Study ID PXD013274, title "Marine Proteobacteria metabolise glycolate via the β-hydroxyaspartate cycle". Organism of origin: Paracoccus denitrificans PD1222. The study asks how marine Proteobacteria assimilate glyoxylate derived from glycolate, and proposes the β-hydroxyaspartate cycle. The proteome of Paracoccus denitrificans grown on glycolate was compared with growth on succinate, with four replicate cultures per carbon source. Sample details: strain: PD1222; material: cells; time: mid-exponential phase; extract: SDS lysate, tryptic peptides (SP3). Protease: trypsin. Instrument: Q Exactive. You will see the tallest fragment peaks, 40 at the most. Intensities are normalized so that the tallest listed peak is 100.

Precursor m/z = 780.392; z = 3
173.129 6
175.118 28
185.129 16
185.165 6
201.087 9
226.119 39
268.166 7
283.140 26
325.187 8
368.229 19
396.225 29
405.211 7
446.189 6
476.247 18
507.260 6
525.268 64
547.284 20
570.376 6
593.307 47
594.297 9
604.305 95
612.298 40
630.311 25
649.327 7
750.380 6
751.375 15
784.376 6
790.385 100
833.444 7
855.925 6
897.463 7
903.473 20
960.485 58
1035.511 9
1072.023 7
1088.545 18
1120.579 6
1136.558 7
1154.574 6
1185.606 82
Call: LASGETAPGLGAEPQGLWGAATER
Estimated confidence: secure
Mods: none; Chemical formula: C101H159N29O35; Bonds covered: 14 of 23; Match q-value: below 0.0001; From protein: Phosphopentomutase (deoB, A1B469); Position in protein: 63-86; Measured neutral mass: 2338.154 Da
Matched peaks:
  790.385 y7
  604.305 y6
  1185.606 y11
  525.268 PGLGAE internal
  960.485 y9
  593.307 y11 2+
  612.298 b7-H2O
  226.119 PQ internal
  396.225 PQGL internal
  175.118 y1
  283.140 PQG internal
  630.311 b7
  903.473 y8
  547.284 y5
  1088.545 y10
  476.247 y4
  185.129 b2
  201.087 AE internal
  325.187 PGLG internal
  268.166 PGL internal
  897.463 b10
  1136.558 b13-H2O
  405.211 y3
  1154.574 b13
  784.376 b9